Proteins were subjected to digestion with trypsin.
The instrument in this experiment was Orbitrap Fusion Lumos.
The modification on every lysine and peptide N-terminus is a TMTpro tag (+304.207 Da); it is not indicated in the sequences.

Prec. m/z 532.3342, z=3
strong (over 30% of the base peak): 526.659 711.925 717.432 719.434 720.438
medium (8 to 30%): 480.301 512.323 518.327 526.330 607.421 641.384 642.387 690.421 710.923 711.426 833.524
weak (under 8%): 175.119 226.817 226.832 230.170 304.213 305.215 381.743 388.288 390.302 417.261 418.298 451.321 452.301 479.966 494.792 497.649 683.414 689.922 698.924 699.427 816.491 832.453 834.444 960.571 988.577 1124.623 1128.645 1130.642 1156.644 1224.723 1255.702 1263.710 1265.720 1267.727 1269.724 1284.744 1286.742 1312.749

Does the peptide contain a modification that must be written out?
Modifications to report: none.

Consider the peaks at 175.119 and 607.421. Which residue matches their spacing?
Subtraction gives 432.302, which matches the residue mass of lysine (K) with a TMTpro tag (432.302).

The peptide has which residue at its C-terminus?
It is arginine (R).

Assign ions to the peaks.
y1+ +R 175.12, y2+ +K 607.42, y2++ 304.21, y4+ +PE 833.52, y4++ 417.26, b1+ +L 418.30, b4++ +STR 381.74, b6+ +PE 988.58, b6++ 494.79, y3-NH3+ 719.43, y4-NH3+ 816.49, a1+ 390.30, precursor-H2O+++ 526.33, precursor-NH3+++ 526.66, whole tag 305.22

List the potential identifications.
LSTRPEKR
Confidence: 90%

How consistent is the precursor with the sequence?
The theoretical value, m/z 532.3343, yields a relative error of -0.2 ppm.